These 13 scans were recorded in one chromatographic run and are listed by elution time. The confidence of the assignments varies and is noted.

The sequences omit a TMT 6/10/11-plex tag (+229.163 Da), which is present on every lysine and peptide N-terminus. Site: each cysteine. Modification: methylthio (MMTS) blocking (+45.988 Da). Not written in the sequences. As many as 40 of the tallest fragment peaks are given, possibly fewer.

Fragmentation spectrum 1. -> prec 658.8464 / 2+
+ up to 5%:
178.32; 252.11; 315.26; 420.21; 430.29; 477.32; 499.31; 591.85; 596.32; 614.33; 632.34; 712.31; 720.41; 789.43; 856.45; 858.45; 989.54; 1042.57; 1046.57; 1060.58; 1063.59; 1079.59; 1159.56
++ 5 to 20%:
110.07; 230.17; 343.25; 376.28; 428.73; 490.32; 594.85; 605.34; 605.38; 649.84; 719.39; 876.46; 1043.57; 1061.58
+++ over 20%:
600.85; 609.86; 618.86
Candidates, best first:
- LSS[Phospho]DQTK 0.98
PTMs: phosphorylation on S3
Intensity explained: 47%
Bond coverage: 6 of 6
Protein: Myopalladin (Mypn, Q5DTJ9)
Order not shown by the fragments: none
Ion assignments: 230.17 -> whole tag, 315.26 -> a1, 343.25 -> b1, 376.28 -> y1, 430.29 -> b2, 477.32 -> y2, 499.31 -> b3-98, 605.38 -> y3, 609.86 -> prec-98^2, 614.33 -> b4-98, 649.84 -> prec-18^2, 712.31 -> b4, 720.41 -> y4, 789.43 -> y5-98, 876.46 -> y6-98

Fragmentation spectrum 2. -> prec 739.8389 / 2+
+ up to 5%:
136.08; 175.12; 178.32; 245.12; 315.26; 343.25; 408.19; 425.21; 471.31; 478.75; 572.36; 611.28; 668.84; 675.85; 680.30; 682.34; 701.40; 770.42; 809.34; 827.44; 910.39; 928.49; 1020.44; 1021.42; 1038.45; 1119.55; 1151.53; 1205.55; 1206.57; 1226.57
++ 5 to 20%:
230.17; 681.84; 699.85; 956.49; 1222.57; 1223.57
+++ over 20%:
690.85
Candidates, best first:
- LQTES[Phospho]GEYSR 0.99
PTMs: phosphorylation on S5
Intensity explained: 74%
Bond coverage: 7 of 9
Protein: Myosin-1 (Myh1, Q5SX40)
Order not shown by the fragments: G6-E7, Y8-S9
Ion assignments: 136.08 -> imm(Y), 175.12 -> y1, 230.17 -> whole tag, 245.12 -> y2-17, 315.26 -> a1, 343.25 -> b1, 408.19 -> y3-17, 425.21 -> y3, 471.31 -> b2, 572.36 -> b3, 611.28 -> y5, 680.30 -> y6-98, 690.85 -> prec-98^2, 701.40 -> b4, 770.42 -> b5-98, 809.34 -> y7-98, 827.44 -> b6-98, 910.39 -> y8-98, 956.49 -> b7-98, 1038.45 -> y9-98, 1119.55 -> b8-98, 1206.57 -> b9-98

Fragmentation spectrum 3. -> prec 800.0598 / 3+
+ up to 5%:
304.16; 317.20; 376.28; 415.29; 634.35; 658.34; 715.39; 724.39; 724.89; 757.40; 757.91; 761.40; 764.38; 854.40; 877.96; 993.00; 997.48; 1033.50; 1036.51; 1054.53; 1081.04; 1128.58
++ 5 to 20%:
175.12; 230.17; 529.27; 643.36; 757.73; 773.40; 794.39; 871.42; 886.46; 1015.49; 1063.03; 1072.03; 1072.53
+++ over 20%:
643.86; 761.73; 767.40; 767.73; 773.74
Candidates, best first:
- SGS[Phospho]SQELDGKPSASPQER 0.50
- SGSS[Phospho]QELDGKPSASPQER 0.45
The site of the modification is ambiguous.
Protein: Serine/arginine repetitive matrix protein 2 (Srrm2, Q8BTI8)
Ion assignments under the best match: 175.12 -> y1, 230.17 -> whole tag, 304.16 -> y2, 317.20 -> b1, 529.27 -> y4, 634.35 -> y10-18^2, 643.36 -> y10^2, 643.86 -> y10^2 M+1, 658.34 -> b5-98, 715.39 -> b10-98^2, 757.40 -> y12^2, 757.91 -> y12^2 M+1, 764.38 -> b10^2, 767.40 -> prec-98^3, 794.39 -> prec-17^3, 854.40 -> y8-17, 871.42 -> y8, 886.46 -> b14-98^2, 1015.49 -> b8-98

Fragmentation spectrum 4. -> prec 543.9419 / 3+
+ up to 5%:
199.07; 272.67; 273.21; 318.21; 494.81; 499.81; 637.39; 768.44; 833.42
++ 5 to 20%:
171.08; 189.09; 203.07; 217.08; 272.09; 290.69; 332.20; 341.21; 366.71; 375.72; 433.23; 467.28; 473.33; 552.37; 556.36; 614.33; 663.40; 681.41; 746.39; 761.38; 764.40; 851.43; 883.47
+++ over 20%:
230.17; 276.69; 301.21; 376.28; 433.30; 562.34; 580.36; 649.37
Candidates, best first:
- APS[Phospho]LTSDSEGK 0.99
PTMs: phosphorylation on S3
Intensity explained: 71%
Bond coverage: 7 of 10
Protein: Protein transport protein Sec16A (Sec16a, E9QAT4)
Order not shown by the fragments: P2-T5
Ion assignments: 171.08 -> TS-18 internal, 189.09 -> TS internal, 199.07 -> SE-18 internal, 203.07 -> SD internal, 217.08 -> SE internal, 230.17 -> whole tag, 272.67 -> y3-18^2, 273.21 -> a1, 301.21 -> b1, 376.28 -> y1, 433.30 -> y2, 467.28 -> b3-98, 562.34 -> y3, 580.36 -> b4-98, 649.37 -> y4, 681.41 -> b5-98, 746.39 -> y5-18, 761.38 -> b5-18, 764.40 -> y5, 768.44 -> b6-98, 833.42 -> y6-18, 851.43 -> y6, 883.47 -> b7-98

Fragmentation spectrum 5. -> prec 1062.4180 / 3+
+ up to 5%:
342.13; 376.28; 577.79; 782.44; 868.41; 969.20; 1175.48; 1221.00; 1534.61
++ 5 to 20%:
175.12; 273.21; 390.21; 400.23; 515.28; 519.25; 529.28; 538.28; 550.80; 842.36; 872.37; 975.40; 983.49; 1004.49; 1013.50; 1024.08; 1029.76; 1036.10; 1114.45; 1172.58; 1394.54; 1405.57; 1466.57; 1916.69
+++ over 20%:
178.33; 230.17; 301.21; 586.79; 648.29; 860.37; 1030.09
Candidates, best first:
- APSSAREEDCYS[Phospho]ETEAEDPDEEAGSR 0.90
- APSSAREEDCY[Phospho]SETEAEDPDEEAGSR 0.05
The site of the modification is ambiguous.
PTMs: phosphorylation on S12
Intensity explained: 66%
Bond coverage: 13 of 25
Protein: Connector enhancer of kinase suppressor of Ras 1 (Cnksr1, A2A9K7)
Order not shown by the fragments: P2-R6, C10-S12, T14-E15, A16-E17, P19-D20, A23-S25
Ion assignments under the best match: 175.12 -> y1, 230.17 -> whole tag, 273.21 -> a1, 301.21 -> b1, 342.13 -> EDP internal, 390.21 -> y4, 400.23 -> b6^2, 519.25 -> y5, 529.28 -> b8^2, 577.79 -> b9-18^2, 586.79 -> b9^2, 648.29 -> y6, 782.44 -> b6-17, 842.36 -> y8-18, 860.37 -> y8, 975.40 -> y9, 1029.76 -> prec-98^3, 1114.45 -> b18-98^2, 1172.58 -> b9, 1175.48 -> y11, 1405.57 -> y13, 1534.61 -> y14

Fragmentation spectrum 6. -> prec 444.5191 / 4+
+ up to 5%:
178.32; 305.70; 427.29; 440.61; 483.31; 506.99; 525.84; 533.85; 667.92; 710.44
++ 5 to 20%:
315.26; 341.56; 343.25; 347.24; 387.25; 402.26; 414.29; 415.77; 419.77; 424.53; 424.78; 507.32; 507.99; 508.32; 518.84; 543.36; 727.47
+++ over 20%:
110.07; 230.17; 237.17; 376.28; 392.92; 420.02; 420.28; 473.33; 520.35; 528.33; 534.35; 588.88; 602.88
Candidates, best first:
- LANLS[Phospho]KHPK 0.99
PTMs: phosphorylation on S5
Intensity explained: 73%
Bond coverage: 6 of 8
Protein: Creatine kinase M-type (Ckm, P07310)
Order not shown by the fragments: L4-K6
Ion assignments: 110.07 -> imm(H), 230.17 -> whole tag, 237.17 -> y2^2, 305.70 -> y3^2, 315.26 -> a1, 343.25 -> b1, 376.28 -> y1, 414.29 -> b2, 420.02 -> prec-98^4, 420.28 -> prec-98^4 M+1, 473.33 -> y2, 518.84 -> y5-98^2, 528.33 -> b3, 534.35 -> b6-98^2, 602.88 -> b7-98^2, 667.92 -> y8-98^2, 710.44 -> b5-98

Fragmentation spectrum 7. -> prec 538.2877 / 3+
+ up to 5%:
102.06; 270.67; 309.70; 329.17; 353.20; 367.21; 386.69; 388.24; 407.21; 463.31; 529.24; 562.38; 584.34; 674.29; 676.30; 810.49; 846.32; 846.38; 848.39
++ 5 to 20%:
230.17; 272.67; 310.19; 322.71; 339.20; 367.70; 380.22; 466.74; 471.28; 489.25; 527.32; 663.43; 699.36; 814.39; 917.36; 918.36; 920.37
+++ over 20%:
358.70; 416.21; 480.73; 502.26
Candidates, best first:
- TAS[Phospho]PHFTVSK 0.85
- T[Phospho]ASPHFTVSK 0.05
The site of the modification is ambiguous.
PTMs: phosphorylation on S3
Intensity explained: 7%
Bond coverage: 4 of 9
Protein: Titin (Ttn, A2ASS6)
Order not shown by the fragments: T1-H5, S9-K10
Ion assignments under the best match: 230.17 -> whole tag, 353.20 -> b5-98^2, 463.31 -> y2, 471.28 -> b3-98, 562.38 -> y3, 663.43 -> y4, 810.49 -> y5

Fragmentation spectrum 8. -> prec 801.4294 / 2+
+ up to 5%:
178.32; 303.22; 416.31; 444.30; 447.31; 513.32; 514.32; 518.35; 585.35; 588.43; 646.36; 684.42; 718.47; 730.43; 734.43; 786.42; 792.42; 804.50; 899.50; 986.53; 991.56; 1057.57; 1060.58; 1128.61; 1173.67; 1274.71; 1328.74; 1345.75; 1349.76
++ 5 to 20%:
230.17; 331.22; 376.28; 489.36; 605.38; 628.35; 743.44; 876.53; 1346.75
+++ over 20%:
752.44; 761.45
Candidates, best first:
- TIS[Phospho]DGTISAAK 0.99
PTMs: phosphorylation on S3
Intensity explained: 69%
Bond coverage: 9 of 10
Protein: Formin-binding protein 1-like (Fnbp1l, Q8K012)
Order not shown by the fragments: G5-T6
Ion assignments: 230.17 -> whole tag, 303.22 -> a1, 331.22 -> b1, 376.28 -> y1, 416.31 -> a2, 444.30 -> b2, 447.31 -> y2, 513.32 -> b3-98, 518.35 -> y3, 605.38 -> y4, 628.35 -> b4-98, 718.47 -> y5, 752.44 -> prec-98^2, 786.42 -> b6-98, 792.42 -> prec-18^2, 876.53 -> y7, 899.50 -> b7-98, 986.53 -> b8-98, 991.56 -> y8, 1057.57 -> b9-98, 1060.58 -> y9-98, 1128.61 -> b10-98, 1173.67 -> y10-98

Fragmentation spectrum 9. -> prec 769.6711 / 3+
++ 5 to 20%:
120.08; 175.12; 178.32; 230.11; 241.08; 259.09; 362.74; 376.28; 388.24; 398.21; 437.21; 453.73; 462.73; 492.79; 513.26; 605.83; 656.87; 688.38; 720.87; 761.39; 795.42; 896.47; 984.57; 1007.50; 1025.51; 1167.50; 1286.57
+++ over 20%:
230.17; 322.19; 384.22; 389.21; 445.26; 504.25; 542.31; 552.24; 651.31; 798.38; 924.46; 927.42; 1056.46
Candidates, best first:
- ASGPPSS[Phospho]ETQEEFVDDFR 0.65
- ASGPPS[Phospho]SETQEEFVDDFR 0.35
The site of the modification is ambiguous.
Protein: CAP-Gly domain-containing linker protein 1 (Clip1, Q922J3)
Ion assignments under the best match: 120.08 -> imm(F), 175.12 -> y1, 230.11 -> TQ internal, 230.17 -> whole tag, 241.08 -> EE-18 internal, 259.09 -> EE internal, 322.19 -> y2, 388.24 -> b2, 437.21 -> y3, 445.26 -> b3, 542.31 -> b4, 552.24 -> y4, 651.31 -> y5, 795.42 -> b7-98, 798.38 -> y6, 924.46 -> b8-98, 927.42 -> y7, 1025.51 -> b9-98, 1056.46 -> y8, 1167.50 -> y9-17

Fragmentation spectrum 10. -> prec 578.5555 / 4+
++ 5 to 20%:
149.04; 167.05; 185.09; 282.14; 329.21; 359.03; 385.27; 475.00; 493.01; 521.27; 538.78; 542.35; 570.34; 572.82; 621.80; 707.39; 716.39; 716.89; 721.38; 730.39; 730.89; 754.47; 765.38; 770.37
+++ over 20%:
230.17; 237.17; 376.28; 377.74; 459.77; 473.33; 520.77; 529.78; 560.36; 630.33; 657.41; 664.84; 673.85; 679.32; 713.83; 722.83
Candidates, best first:
- KLS[Phospho]CPEDSLPPSPK 0.99
PTMs: phosphorylation on S3
Intensity explained: 70%
Bond coverage: 8 of 13
Protein: Transforming, acidic coiled-coil containing protein 2 (Tacc2, E9Q8T1)
Order not shown by the fragments: K1-E6
Ion assignments: 185.09 -> PS internal, 230.17 -> whole tag, 237.17 -> y2^2, 282.14 -> PPS internal, 329.21 -> y4^2, 376.28 -> y1, 377.74 -> y5^2, 385.27 -> b3-98^2, 459.77 -> b4-98^2, 473.33 -> y2, 542.35 -> y3-18, 560.36 -> y3, 572.82 -> b6-98^2, 621.80 -> b6^2, 630.33 -> b7-98^2, 657.41 -> y4, 673.85 -> b8-98^2, 679.32 -> b7^2, 713.83 -> b8-18^2, 722.83 -> b8^2, 730.39 -> b9-98^2, 730.89 -> b9-98^2 M+1, 754.47 -> y5, 770.37 -> b9-18^2

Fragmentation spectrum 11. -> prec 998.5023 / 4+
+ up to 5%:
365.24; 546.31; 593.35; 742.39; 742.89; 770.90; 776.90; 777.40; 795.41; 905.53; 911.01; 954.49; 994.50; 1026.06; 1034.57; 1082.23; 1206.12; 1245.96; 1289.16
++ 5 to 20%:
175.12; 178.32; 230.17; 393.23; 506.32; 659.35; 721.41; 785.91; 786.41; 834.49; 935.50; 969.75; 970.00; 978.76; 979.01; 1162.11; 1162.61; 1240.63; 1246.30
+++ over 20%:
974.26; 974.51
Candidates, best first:
- YLSQLAEEGLKETEGTDSPS[Phospho]PERGGIGPHLER 0.85
- YLSQLAEEGLKETEGTDS[Phospho]PSPERGGIGPHLER 0.05
The site of the modification is ambiguous.
PTMs: phosphorylation on S20
Intensity explained: 39%
Bond coverage: 12 of 31
Protein: RNA-binding protein 20 (Rbm20, Q3UQS8)
Order not shown by the fragments: E8-D17, S18-S20, P21-E22, G24-E31
Ion assignments under the best match: 175.12 -> y1, 230.17 -> whole tag, 365.24 -> a1, 393.23 -> b1, 506.32 -> b2, 546.31 -> y10^2, 593.35 -> b3, 659.35 -> y12^2, 721.41 -> b4, 742.39 -> y14-98^2, 742.89 -> y14-98^2 M+1, 785.91 -> y15-98^2, 786.41 -> y15-98^2 M+1, 834.49 -> b5, 905.53 -> b6, 935.50 -> y9, 1034.57 -> b7, 1162.11 -> b17^2, 1162.61 -> b17^2 M+1

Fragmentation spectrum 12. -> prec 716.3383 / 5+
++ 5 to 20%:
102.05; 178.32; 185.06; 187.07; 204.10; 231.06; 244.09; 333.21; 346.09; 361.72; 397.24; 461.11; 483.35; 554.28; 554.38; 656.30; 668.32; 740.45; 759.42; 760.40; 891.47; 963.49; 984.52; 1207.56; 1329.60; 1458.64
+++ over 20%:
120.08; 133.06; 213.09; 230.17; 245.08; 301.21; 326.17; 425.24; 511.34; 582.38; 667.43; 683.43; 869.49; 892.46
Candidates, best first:
- APLATGEDDDDEVPDLVENFDEASKNEAN 0.90
PTMs: only the fixed ones
Intensity explained: 83%
Bond coverage: 12 of 28
Protein: Transcription factor BTF3 (Btf3, Q64152)
Order not shown by the fragments: P2-L3, V13-A23, S24-E27
Ion assignments: 102.05 -> imm(E), 120.08 -> imm(F), 133.06 -> y1, 187.07 -> y2-17, 204.10 -> y2, 213.09 -> PD internal, 230.17 -> whole tag, 231.06 -> DD internal, 244.09 -> EN internal, 245.08 -> ED internal, 301.21 -> b1, 326.17 -> EVP internal, 346.09 -> DDD internal, 425.24 -> VPDL internal, 461.11 -> DDDD internal, 483.35 -> a3, 511.34 -> b3, 554.28 -> PDLVE internal, 554.38 -> a4, 582.38 -> b4, 656.30 -> y28^5, 668.32 -> y10-18^2, 683.43 -> b5, 740.45 -> b6, 869.49 -> b7, 891.47 -> y6, 984.52 -> b8, 1329.60 -> b11, 1458.64 -> b12

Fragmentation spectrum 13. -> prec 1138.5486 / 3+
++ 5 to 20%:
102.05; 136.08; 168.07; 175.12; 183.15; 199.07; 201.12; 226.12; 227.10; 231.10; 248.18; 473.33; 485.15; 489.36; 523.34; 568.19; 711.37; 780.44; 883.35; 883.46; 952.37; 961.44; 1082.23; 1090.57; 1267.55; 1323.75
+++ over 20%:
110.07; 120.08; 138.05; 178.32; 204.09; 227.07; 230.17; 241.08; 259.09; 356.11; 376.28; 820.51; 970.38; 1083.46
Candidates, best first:
- ESNSSCSLPSLHTSFS[Phospho]APSFTAPSFLK 0.35
- ESNSSCSLPSLHTS[Phospho]FSAPSFTAPSFLK 0.30
- ESNSSCSLPSLHT[Phospho]SFSAPSFTAPSFLK 0.20
- something else 0.15
The site of the modification is ambiguous.
Protein: TBC1 domain family member 4 (Tbc1d4, Q8BYJ6)
Ion assignments under the best match: 102.05 -> imm(E), 110.07 -> imm(H), 120.08 -> imm(F), 230.17 -> whole tag, 376.28 -> y1, 489.36 -> y2, 820.51 -> y5, 883.35 -> b6, 952.37 -> b7-18, 961.44 -> b16-98^2, 970.38 -> b7, 1083.46 -> b8, 1267.55 -> b10, 1323.75 -> y10

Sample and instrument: The analysed material came from Mus musculus. The sample: strain: C57BL/6J; material: quadriceps muscle; extract: TiO2 phosphopeptide enrichment (acetyl-lysine flow-through); sex: female; mixed groups: young, aged, aged + Corylin, pooled reference. Protease for the digest: trypsin. Spectrometer: Orbitrap Fusion Lumos.